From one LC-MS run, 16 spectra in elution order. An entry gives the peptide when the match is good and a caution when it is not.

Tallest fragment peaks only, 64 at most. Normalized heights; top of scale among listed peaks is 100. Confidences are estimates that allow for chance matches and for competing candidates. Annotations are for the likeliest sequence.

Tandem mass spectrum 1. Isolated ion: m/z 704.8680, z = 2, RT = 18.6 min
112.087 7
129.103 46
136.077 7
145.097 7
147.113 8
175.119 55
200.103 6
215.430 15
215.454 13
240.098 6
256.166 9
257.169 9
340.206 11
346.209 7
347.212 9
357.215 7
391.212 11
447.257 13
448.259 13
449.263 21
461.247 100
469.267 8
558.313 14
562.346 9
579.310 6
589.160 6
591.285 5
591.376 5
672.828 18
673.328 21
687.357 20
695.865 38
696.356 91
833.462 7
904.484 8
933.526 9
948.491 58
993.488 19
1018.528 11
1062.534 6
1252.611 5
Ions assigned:
175.119,y1
461.247,y4
904.484,y8
1018.528,y9
391.212,b3
833.462,b7
948.491,b8
579.310,y10-NH3²⁺
687.357,b6-H2O
695.865,precursor-H2O²⁺
696.356,precursor-NH3²⁺
200.103,AQ internal
357.215,IKD internal
112.087,Imm-R-NH3
136.077,Imm-Y
Ranking:
1) AYRNSIKDAQSR, probability 90%
Bond coverage: 5 of 11; From protein: Protein Shroom3 (Shroom3, Q9QXN0)

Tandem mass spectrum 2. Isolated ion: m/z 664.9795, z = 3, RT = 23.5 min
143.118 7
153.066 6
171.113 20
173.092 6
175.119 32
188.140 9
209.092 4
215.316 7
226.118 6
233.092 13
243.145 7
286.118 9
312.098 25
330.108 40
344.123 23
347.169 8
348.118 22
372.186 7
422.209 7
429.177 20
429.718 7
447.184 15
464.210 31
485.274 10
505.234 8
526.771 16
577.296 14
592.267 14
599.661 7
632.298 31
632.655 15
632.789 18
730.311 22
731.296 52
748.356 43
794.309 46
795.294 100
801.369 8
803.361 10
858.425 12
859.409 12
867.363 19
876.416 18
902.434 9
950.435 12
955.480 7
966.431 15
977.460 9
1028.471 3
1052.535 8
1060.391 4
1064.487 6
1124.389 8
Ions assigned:
175.119,y1
464.210,y4
577.296,y5
748.356,y7
876.416,y8
977.460,y9
1064.487,y10
243.145,b2
372.186,b3
485.274,b4
801.369,b7
447.184,y4-NH3
226.118,b2-NH3
Ranking:
1) NKEINSDQSTQGNISSDR, probability 99%
Bond coverage: 11 of 17; From protein: Sister chromatid cohesion protein PDS5 homolog A (Pds5a, Q6A026)

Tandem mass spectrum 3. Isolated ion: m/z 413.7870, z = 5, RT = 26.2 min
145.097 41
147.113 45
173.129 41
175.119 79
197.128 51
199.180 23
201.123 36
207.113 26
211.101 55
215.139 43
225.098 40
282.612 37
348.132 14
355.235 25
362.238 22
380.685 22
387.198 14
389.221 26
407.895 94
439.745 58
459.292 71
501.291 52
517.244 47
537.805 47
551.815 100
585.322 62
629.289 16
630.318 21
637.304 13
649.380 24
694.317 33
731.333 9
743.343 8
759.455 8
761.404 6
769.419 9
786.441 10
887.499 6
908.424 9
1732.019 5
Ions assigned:
175.119,y1
380.685,y6²⁺
517.244,y8²⁺
629.289,y10²⁺
225.098,b2
282.612,b5²⁺
348.132,b6²⁺
743.343,y6-NH3
Ranking:
1) HSSHDMLSHSWEGNRER, probability 90%
Bond coverage: 7 of 16; From protein: Tight junction protein 2 (Tjp2, Q9Z0U1)

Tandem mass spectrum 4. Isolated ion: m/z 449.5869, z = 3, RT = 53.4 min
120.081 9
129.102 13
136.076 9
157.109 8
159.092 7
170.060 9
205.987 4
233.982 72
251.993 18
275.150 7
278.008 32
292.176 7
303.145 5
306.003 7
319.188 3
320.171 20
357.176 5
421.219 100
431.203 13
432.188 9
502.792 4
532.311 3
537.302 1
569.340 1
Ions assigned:
537.302,y4
502.792,y8²⁺
129.102,y1-H2O
136.076,Imm-Y
159.092,Imm-W
Ranking:
1) WGVPIEKIYNK, probability 60%
2) other, probability 40%

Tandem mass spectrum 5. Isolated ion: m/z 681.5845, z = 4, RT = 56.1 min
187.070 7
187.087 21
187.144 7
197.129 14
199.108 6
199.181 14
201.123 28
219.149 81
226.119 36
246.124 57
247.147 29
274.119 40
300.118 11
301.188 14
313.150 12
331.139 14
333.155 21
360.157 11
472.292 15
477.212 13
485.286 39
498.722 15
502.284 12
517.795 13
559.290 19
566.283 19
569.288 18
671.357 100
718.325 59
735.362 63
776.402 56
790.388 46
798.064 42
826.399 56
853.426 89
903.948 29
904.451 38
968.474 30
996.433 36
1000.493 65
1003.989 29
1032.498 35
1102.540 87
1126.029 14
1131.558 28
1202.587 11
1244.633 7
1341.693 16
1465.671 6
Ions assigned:
502.284,y4
1131.558,y9
566.283,y9²⁺
1202.587,y10
1000.493,y18²⁺
1102.540,y20²⁺
735.362,y20³⁺
826.399,y22³⁺
247.147,b2
853.426,y15-NH3²⁺
219.149,a2
331.139,SWG internal
360.157,EMV internal
Ranking:
1) VFSWGFGGYGRLGHAEQKDEMVPR, probability 90%
Bond coverage: 6 of 23; From protein: Protein RCC2 (Rcc2, Q8BK67)

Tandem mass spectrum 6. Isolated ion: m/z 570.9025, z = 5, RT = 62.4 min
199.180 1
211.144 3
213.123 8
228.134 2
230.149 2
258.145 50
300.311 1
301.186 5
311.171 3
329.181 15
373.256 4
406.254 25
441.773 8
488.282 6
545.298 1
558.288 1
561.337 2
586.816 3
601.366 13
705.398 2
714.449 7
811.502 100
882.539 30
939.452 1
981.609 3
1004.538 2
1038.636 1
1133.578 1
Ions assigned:
406.254,y3
705.398,y6
1004.538,y9
1133.578,y10
545.298,b10²⁺
558.288,y10-H2O²⁺
586.816,b11-H2O²⁺
Ranking:
1) HVMTLHVSALTQTQAVEGEIDLAKMK, probability 60%
2) other, probability 40%
Probable second peptide in the scan: TGVAPIIDVVR, 2+, precursor 570.34. Ions: b3 258.145, b4 329.181, y3 373.256, y4 488.282, y5 601.366, y6 714.449, y7 811.502, y8 882.539, y9 981.609, y10 1038.636

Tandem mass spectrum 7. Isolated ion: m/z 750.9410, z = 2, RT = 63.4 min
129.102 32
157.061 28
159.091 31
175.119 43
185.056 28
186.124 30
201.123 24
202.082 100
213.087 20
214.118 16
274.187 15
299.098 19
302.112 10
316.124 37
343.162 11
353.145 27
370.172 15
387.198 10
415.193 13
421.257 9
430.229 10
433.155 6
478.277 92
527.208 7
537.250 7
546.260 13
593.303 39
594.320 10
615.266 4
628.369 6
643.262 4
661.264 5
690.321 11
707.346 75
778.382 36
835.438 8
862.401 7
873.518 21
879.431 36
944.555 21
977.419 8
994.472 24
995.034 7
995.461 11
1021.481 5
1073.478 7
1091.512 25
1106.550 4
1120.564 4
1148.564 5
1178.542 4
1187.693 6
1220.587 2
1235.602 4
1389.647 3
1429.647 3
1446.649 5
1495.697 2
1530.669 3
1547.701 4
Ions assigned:
175.119,y1
274.187,y2
873.518,y9
944.555,y10
1187.693,y12
201.123,b2
628.369,b6
Ranking:
1) SLLDKAGLGAITSVR, probability 90%
Bond coverage: 6 of 14; From protein: Lysine-specific demethylase 3A (Kdm3a, Q6PCM1)
Probable second peptide in the scan: SNNVEMDWVLKHTGPNSPDTANDGFVR, 4+, precursor 750.85. Ions: b2 202.082, b3 316.124, b4 415.193, y3 421.257, y4 478.277, y5 593.303, y6 707.346, y7 778.382, y8 879.431, y10 1091.512, y11 1178.542, y13 1389.647

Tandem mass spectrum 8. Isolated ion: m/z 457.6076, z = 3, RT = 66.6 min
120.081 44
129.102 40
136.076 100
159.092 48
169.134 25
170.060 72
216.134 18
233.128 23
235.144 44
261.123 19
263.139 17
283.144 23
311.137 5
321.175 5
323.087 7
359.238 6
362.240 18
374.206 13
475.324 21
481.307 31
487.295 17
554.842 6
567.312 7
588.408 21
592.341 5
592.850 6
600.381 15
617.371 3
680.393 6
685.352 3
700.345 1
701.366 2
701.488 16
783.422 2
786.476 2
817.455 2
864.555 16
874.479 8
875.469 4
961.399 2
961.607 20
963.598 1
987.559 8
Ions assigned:
362.240,y3
475.324,y4
588.408,y5
701.488,y6
864.555,y7
961.607,y8
481.307,y8²⁺
554.842,y9²⁺
263.139,b2
129.102,y1-H2O
235.144,a2
216.134,SK internal
233.128,PY-CO internal
261.123,PY internal
283.144,YF-CO internal
311.137,YF internal
374.206,PYL internal
487.295,PYLL internal
120.081,Imm-F
136.076,Imm-Y
Ranking:
1) VYFPYLLISKK, probability 99%
Bond coverage: 7 of 10; From protein: DNA polymerase delta catalytic subunit (Pold1, P52431)
Probable second peptide in the scan: WPVLGHLVFSSK, 3+, precursor 457.26. Ions: y3 321.175, y5 567.312, y6 680.393, y7 817.455, y8 874.479, y9 987.559

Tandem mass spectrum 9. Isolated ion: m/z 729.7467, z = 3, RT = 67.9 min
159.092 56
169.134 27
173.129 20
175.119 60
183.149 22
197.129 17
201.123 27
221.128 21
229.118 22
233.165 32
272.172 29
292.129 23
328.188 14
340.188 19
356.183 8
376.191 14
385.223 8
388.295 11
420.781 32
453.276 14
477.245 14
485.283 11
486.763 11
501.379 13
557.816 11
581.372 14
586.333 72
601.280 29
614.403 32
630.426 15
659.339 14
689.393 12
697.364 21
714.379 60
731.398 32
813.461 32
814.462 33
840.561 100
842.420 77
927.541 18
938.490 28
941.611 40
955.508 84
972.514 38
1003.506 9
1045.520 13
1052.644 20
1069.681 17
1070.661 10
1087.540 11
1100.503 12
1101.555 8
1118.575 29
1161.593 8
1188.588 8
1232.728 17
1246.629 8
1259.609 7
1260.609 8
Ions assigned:
388.295,y3
501.379,y4
630.426,y5
840.561,y7
420.781,y7²⁺
941.611,y8
1069.681,y9
1232.728,y10
601.280,b5
714.379,b6
842.420,b7
955.508,b8
1118.575,b9
1246.629,b10
1052.644,y9-NH3
340.188,b3-NH3
938.490,b8-NH3
1101.555,b9-NH3
201.123,LD-CO internal
229.118,LD internal
292.129,YQ internal
581.372,PLELK internal
Ranking:
1) KLDEDLQLYQTPLELKLK, probability 99%
Bond coverage: 10 of 17; From protein: Nuclear pore complex protein Nup98-Nup96 (Nup98, Q6PFD9)

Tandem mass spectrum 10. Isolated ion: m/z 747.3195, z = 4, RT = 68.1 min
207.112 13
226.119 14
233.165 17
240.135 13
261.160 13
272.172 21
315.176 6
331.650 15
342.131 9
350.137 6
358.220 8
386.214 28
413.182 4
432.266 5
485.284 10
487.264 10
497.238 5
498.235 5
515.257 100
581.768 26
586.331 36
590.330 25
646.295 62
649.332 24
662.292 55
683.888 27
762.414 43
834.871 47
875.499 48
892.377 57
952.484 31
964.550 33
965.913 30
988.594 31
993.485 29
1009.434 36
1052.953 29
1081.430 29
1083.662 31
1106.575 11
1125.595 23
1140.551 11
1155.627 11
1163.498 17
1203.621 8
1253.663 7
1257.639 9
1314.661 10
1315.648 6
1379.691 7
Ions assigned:
581.768,y8²⁺
834.871,y12²⁺
892.377,y13²⁺
965.913,y14²⁺
1009.434,y15²⁺
1052.953,y16²⁺
315.176,b3
386.214,b4
515.257,b5
662.292,b6
331.650,b6²⁺
413.182,b7²⁺
498.235,b5-NH3
358.220,a4
487.264,a5
350.137,SFD internal
Ranking:
1) RSAAEM(ox)YGSSFDLDYDFQRDYYDR, probability 90%
Bond coverage: 11 of 23; From protein: Isoform C1 of Heterogeneous nuclear ribonucleoproteins C1/C2 (Hnrnpc, Q9Z204-2)

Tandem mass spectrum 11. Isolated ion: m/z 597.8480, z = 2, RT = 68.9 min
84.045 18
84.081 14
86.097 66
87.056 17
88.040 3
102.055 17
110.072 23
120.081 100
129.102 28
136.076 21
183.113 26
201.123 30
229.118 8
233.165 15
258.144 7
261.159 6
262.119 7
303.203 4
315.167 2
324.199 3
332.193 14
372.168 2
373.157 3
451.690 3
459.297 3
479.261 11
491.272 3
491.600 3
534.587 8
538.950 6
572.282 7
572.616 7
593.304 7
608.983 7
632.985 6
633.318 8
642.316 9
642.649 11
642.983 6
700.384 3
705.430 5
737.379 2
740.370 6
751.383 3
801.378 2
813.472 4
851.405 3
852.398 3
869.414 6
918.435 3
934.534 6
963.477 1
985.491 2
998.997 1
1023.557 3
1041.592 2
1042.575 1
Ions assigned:
303.203,y3
459.297,y5
705.430,y7
934.534,y9
261.159,b2
129.102,y1-H2O
233.165,a2
84.045,Imm-Q-NH3
84.081,Imm-K-NH3
86.097,Imm-L/I
120.081,Imm-F
Ranking:
1) LFTQVFGVGVK, probability 90%
Bond coverage: 4 of 10

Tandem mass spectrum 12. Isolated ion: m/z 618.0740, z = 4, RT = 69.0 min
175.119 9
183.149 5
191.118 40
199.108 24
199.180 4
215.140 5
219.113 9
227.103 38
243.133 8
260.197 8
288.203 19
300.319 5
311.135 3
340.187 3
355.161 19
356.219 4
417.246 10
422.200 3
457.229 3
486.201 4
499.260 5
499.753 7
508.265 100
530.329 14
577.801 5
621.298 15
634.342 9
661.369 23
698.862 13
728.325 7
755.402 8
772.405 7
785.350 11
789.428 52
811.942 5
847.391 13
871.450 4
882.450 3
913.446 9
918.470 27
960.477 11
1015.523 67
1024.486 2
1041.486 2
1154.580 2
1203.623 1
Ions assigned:
728.325,y7
785.350,y8
913.446,y9
457.229,y9²⁺
1154.580,y11
577.801,y11²⁺
634.342,y12²⁺
698.862,y13²⁺
755.402,y14²⁺
811.942,y15²⁺
621.298,b6
847.391,b8
960.477,b9
1024.486,y10-NH3
Ranking:
1) DPAHTVPELIELLQKGDGNAHSK, probability 90%
Bond coverage: 9 of 22; From protein: Pumilio homolog 3 (Pum3, Q8BKS9)
Probable second peptide in the scan: AFPEQMLELR, 2+, precursor 617.32. Ions: y1 175.119, b2 219.113, y2 288.203, y3 417.246, y4 530.329, y5 661.369, y6 789.428, y7 918.470, y8 1015.523

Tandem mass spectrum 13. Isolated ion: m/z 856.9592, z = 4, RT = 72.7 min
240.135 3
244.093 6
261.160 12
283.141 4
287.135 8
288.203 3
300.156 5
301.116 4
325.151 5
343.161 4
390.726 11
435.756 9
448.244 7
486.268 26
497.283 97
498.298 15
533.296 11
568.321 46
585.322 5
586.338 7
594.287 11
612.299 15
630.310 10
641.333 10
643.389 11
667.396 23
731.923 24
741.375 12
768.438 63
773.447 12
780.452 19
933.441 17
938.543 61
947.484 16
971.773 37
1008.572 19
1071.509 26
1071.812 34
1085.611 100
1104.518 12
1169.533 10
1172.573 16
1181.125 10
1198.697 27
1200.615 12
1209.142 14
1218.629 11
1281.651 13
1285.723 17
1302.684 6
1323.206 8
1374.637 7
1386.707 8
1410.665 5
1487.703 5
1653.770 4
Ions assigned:
288.203,y2
643.389,y5
780.452,y6
390.726,y6²⁺
448.244,y7²⁺
1008.572,y8
533.296,y9²⁺
1281.651,y11
641.333,y11²⁺
1653.770,y14
498.298,b4
741.375,b6
667.396,b11²⁺
731.923,b12²⁺
1209.142,b21²⁺
1323.206,b23²⁺
497.283,b8-NH3²⁺
1200.615,b21-NH3²⁺
300.156,EGI internal
Ranking:
1) IRLDQDRLPIIEPVINEESEGIDHNIQIR, probability 90%
Bond coverage: 12 of 28; From protein: Non-structural maintenance of chromosomes element 4 (Nsmce4a, G3XA30)

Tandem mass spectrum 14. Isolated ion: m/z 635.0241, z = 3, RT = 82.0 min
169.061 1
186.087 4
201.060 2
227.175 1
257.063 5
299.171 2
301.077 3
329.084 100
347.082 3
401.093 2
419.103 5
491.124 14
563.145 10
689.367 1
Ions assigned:
689.367,y12²⁺
227.175,b2
Ranking:
1) LIEGLTFQGLDSLEVLR, probability 60%
2) other, probability 40%

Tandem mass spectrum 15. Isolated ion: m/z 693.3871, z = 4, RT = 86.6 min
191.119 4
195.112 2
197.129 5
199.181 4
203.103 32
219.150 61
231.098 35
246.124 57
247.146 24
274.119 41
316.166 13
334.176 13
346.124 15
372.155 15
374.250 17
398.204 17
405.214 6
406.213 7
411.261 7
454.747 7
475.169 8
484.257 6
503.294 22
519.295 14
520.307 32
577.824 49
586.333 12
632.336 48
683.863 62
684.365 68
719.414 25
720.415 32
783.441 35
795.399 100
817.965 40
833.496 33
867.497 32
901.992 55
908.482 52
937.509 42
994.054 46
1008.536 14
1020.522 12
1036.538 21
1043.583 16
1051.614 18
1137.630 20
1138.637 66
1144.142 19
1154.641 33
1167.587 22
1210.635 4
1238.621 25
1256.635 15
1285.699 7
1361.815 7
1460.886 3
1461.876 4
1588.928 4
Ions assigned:
374.250,y3
503.294,y4
632.336,y5
795.399,y6
398.204,y6²⁺
908.482,y7
454.747,y7²⁺
1036.538,y8
901.992,y15²⁺
937.509,y16²⁺
994.054,y17²⁺
1043.583,y18²⁺
372.155,b3
411.261,PISL internal
Ranking:
1) (pyro)-QYPISLVLAPTRELAVQIYEEARK, probability 90%
Bond coverage: 11 of 23
Probable second peptide in the scan: VFSAFITVLQMK, 2+, precursor 692.39. Ions: b2 247.146, b3 334.176, b4 405.214, y3 406.213, y4 519.295, y6 719.414, y10 1137.630

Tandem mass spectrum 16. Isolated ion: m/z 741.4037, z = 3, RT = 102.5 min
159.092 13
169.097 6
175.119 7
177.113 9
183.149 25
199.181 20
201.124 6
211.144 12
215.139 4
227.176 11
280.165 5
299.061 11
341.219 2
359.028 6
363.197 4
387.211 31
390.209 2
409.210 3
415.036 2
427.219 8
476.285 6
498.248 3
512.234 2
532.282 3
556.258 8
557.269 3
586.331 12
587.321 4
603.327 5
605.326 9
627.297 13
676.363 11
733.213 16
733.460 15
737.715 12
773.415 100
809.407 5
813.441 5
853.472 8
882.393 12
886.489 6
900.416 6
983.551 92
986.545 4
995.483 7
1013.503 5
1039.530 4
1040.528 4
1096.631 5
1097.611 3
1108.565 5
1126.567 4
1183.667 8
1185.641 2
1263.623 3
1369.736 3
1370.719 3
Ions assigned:
175.119,y1
363.197,y3
476.285,y4
605.326,y5
676.363,y6
773.415,y7
387.211,y7²⁺
886.489,y8
983.551,y9
1096.631,y10
1183.667,y11
1369.736,y12
227.176,b2
853.472,b8
1039.530,b9
1126.567,b10
587.321,y5-H2O
1108.565,b10-H2O
199.181,a2
169.097,PA internal
183.149,LP-CO internal
201.124,SI internal
211.144,LP internal
215.139,LT internal
427.219,PSIE internal
556.258,PSIEE internal
627.297,PSIEEA internal
159.092,Imm-W
1040.528,b9 M+1
Ranking:
1) LLPSIEEAWSLPIPAELTSR, probability 99%
Bond coverage: 12 of 19

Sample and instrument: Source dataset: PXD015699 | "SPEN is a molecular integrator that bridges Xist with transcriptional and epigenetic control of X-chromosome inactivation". The sample under study is from Mus musculus. Sample conditions: material: nuclear extract; extract: GFP-trap immunoprecipitate. Digestion enzyme: trypsin. The measurements used Q Exactive HF-X as the mass spectrometer and HCD for fragmentation.